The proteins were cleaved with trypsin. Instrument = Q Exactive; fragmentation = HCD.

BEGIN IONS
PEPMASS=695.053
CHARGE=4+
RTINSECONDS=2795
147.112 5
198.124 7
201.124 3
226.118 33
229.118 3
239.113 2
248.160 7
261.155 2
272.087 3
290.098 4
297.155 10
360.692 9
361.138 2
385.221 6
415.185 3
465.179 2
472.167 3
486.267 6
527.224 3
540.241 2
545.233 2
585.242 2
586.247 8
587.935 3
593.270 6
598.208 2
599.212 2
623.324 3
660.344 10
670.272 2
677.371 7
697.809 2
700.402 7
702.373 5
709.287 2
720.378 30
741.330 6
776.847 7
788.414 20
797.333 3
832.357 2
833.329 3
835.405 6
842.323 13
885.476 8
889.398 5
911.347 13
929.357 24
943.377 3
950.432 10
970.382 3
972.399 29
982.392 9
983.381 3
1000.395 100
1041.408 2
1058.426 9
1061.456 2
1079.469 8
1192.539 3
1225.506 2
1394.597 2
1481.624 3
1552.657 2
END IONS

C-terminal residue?
K, that is, lysine.

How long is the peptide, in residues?
Number of residues: 26.

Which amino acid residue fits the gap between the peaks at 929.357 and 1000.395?
Gap of 71.038 observed, consistent with residue mass 71.037 for alanine (A).

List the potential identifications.
[Gln->pyro-Glu]-QDASERGDSAPQASSDLEDDPHTHTK (99%)

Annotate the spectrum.
147.11: y1
198.12: internal PQ-CO
201.12: internal DL-CO
226.12: internal PQ
229.12: internal DL
239.11: internal HT
248.16: y2
272.09: internal SSD-H2O
290.10: internal SSD
297.16: internal APQ
360.69: y6++
385.22: y3
465.18: b9++
486.27: y4
540.24: y9++
586.25: internal PQASSD
593.27: y16+++
623.32: y5
670.27: b6
697.81: y12++
702.37: y6-H2O
709.29: b7-H2O
720.38: y6
741.33: y13++
776.85: y14++
832.36: y15-NH3++
835.41: y7
842.32: b8
889.40: y16++
911.35: b9-H2O
929.36: b9
950.43: y8
972.40: a10
982.39: b10-H2O
983.38: b10-NH3
1000.40: b10
1061.46: y9-H2O
1079.47: y9
1192.54: y10
1225.51: b12
1394.60: y12
1481.62: y13

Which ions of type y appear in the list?
y1, y2, y3, y4, y5, y6, y7, y8, y9, y10, y12, y13, y14 and y16.